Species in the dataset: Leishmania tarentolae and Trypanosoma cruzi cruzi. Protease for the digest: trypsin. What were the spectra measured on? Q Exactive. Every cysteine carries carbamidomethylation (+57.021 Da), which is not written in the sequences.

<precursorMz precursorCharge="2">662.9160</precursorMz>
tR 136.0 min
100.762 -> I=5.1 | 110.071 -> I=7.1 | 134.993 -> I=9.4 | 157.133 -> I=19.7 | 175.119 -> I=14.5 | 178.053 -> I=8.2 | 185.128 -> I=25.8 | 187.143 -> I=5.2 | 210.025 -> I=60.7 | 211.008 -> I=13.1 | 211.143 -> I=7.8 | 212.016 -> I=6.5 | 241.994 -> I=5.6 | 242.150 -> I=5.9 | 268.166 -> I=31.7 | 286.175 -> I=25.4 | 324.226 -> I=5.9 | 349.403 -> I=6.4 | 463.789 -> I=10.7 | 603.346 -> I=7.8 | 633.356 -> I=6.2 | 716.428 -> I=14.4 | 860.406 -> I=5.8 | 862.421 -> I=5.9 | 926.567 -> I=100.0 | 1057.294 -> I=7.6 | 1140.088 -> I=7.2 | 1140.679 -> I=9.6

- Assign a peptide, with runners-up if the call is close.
  1) ALTLPLLLDTVR (99%)

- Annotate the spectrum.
  926.567 y8, 268.166 b3-H2O, 185.128 b2, 286.175 b3, 157.133 a2, 175.119 y1, 716.428 y6, 463.789 y8++, 211.143 int(LP), 603.346 y5, 324.226 int(LPL)

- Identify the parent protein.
  Putative RNA editing complex protein (C3747_91g74, A0A2V2UXP2, Trypanosoma cruzi), residues 17 to 28 (shared; other genes: 1).

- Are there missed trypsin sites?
  The peptide contains none.

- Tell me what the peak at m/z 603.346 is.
  At m/z 603.346 the ion is y5, which denotes the last 5 residues (LDTVR), charge 1+.